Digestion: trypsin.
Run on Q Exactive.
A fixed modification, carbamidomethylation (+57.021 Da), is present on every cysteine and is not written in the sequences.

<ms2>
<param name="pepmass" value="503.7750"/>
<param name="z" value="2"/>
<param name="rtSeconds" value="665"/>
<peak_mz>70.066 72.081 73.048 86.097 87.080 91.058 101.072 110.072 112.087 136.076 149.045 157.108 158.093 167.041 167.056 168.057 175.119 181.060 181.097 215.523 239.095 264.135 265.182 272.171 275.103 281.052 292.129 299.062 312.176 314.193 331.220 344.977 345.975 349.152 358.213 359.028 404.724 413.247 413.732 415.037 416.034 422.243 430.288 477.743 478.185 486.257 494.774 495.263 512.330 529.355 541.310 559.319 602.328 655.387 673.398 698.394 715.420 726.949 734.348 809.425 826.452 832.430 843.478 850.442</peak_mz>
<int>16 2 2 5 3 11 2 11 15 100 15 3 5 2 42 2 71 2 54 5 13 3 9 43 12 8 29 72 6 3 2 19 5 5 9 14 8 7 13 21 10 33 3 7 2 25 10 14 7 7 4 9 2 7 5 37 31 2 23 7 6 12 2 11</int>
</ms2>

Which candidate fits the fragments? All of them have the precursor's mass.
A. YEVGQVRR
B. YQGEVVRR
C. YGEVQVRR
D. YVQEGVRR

B.

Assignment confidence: confident
Assignments: 175.119 is y1+, 331.220 is y2+, 430.288 is y3+, 529.355 is y4+, 265.182 is y4++, 715.420 is y6+, 358.213 is y6++, 843.478 is y7+, 422.243 is y7++, 292.129 is b2+, 349.152 is b3+, 832.430 is b7+, 157.108 is y1-H2O+, 158.093 is y1-NH3+, 314.193 is y2-NH3+, 512.330 is y4-NH3+, 698.394 is y6-NH3+, 826.452 is y7-NH3+, 413.732 is y7-NH3++, 275.103 is b2-NH3+, 264.135 is a2+, 494.774 is parent-H2O++, 495.263 is parent-NH3++, 72.081 is Imm-V, 101.072 is Imm-Q, 112.087 is Imm-R-NH3, 136.076 is Imm-Y